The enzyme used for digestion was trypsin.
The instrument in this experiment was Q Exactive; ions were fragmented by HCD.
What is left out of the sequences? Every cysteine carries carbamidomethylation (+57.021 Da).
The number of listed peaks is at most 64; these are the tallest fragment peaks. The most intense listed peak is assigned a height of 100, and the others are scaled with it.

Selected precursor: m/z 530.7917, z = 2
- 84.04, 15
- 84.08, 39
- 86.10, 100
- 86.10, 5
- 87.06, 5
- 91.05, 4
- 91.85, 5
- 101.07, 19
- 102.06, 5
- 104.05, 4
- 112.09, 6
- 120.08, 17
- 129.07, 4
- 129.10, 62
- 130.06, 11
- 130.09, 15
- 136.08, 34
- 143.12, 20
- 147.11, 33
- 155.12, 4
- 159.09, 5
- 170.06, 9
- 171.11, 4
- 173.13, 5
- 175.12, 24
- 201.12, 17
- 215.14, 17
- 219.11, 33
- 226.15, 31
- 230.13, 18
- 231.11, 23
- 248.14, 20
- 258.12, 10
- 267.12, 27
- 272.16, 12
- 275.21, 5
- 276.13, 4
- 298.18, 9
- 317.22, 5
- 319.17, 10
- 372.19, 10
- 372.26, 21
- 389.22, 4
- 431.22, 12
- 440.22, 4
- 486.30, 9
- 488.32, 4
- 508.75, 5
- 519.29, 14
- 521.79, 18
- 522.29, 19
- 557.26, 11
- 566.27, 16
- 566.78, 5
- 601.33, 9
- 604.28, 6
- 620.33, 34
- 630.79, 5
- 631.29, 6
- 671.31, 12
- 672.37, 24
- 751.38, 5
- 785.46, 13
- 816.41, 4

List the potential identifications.
QFLADNPKK
Match confidence: very high, 99%
Other candidates: n/a

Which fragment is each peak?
{"immonium L/I": 86.10, "y1-H2O": 129.10, "immonium K-NH3": 84.08, "y1": 147.11, "y6": 672.37, "y3": 372.26, "a2": 248.14, "a1": 101.07, "precursor-NH3^2": 522.29, "precursor-H2O^2": 521.79, "immonium F": 120.08, "immonium Q-NH3": 84.04, "y1-NH3": 130.09, "y7": 785.46, "b6-H2O": 671.31, "b5-H2O": 557.26, "b2-H2O": 258.12, "b3-NH3": 372.19, "y4": 486.30, "y5": 601.33, "y2": 275.21, "immonium N": 87.06, "b3": 389.22, "b2": 276.13}

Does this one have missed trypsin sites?
It contains 1, located after K8.